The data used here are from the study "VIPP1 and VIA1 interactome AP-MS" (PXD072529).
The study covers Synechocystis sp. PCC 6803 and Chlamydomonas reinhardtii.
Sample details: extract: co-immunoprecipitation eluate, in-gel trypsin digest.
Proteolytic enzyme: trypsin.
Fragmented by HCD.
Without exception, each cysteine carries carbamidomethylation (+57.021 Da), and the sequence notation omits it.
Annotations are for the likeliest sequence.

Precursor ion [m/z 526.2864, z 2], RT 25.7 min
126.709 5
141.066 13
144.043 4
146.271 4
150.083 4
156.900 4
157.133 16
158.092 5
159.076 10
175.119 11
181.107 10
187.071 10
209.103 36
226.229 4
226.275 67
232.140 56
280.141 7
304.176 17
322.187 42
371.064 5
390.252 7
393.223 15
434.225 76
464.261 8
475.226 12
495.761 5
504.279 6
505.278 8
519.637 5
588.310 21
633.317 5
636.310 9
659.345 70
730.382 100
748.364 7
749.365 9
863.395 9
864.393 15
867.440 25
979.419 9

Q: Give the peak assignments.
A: 175.119 -> y1+; 232.140 -> y2+; 475.226 -> y4+; 588.310 -> y5+; 659.345 -> y6+; 730.382 -> y7+; 867.440 -> y8+; 434.225 -> y8++; 322.187 -> b3+; 393.223 -> b4+; 464.261 -> b5+; 158.092 -> y1-NH3+; 304.176 -> b3-H2O+; 157.133 -> a2+; 181.107 -> int. HA-CO; 209.103 -> int. HA; 280.141 -> int. HAA

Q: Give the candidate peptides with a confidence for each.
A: AIHAAIQDGR, very strong

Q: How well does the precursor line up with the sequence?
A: m/z calculated: 526.2858. Resulting error: +1.1 ppm.

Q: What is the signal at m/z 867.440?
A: mz=867.440; ion=y8+; description=the last 8 residues (HAAIQDGR), charge 1+

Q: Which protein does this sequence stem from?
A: phosphoribosylglycinamide formyltransferase 1 (CHLRE_12g550700v5, A0A2K3D664, Chlamydomonas reinhardtii), residues 103 to 112.